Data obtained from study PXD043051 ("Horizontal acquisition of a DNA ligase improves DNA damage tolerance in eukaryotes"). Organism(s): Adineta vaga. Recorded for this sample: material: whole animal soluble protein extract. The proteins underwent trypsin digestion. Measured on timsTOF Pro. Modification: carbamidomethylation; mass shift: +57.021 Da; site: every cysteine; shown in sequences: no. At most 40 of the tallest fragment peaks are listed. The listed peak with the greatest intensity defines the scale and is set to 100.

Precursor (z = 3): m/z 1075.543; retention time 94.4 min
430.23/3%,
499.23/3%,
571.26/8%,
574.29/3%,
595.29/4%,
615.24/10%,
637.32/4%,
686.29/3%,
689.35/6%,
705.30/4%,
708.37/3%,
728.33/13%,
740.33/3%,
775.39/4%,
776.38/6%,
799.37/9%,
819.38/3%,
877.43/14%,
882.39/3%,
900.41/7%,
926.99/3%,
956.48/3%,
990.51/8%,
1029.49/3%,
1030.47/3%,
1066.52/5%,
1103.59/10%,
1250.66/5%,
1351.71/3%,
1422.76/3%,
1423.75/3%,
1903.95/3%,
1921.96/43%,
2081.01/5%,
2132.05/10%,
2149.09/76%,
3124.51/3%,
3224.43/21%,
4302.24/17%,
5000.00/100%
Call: KTNICQRPNIDPHDIATFILTSGTTGEPK
Match probability: 90%
Next best: none close
Chemical formula: C139H226N40O46S; Bonds covered: 9 of 28; Precursor neutral mass: 3223.607 Da
Peak identities: y4 at 430.23; y7 at 689.35; y8 at 776.38; y9 at 877.43; y10 at 990.51; y11 at 1103.59; y12 at 1250.66; y13 at 1351.71; y14 at 1422.76